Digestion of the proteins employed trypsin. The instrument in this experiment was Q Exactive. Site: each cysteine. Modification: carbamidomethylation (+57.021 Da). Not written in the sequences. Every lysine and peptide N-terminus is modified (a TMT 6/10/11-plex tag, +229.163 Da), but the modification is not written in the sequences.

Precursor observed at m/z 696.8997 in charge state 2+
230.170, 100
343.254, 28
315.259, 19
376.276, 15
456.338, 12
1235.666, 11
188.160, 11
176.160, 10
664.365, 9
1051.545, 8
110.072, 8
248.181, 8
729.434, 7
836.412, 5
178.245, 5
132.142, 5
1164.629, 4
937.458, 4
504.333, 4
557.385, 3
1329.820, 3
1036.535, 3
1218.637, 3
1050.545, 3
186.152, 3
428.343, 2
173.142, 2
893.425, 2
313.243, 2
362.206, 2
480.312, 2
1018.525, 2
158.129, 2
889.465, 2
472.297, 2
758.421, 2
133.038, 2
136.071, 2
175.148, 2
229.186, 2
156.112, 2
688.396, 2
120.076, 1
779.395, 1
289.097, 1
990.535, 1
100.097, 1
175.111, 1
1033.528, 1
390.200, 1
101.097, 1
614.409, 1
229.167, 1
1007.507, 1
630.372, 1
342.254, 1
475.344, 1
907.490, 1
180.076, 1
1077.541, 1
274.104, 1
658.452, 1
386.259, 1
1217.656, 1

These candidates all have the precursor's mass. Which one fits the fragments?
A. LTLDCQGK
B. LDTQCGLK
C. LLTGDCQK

C, which is LLTGDCQK. Matched b and y ions stand at 5 for A, 3 for B and 14 for C.

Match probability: 99%
Identified fragments:
| m/z | ion |
|---|---|
| 376.276 | y1 |
| 504.333 | y2 |
| 664.365 | y3 |
| 779.395 | y4 |
| 390.200 | y4++ |
| 836.412 | y5 |
| 937.458 | y6 |
| 1050.545 | y7 |
| 343.254 | b1 |
| 456.338 | b2 |
| 557.385 | b3 |
| 614.409 | b4 |
| 729.434 | b5 |
| 889.465 | b6 |
| 315.259 | a1 |
| 428.343 | a2 |
| 274.104 | int(TGD) |
| 230.170 | intact tag |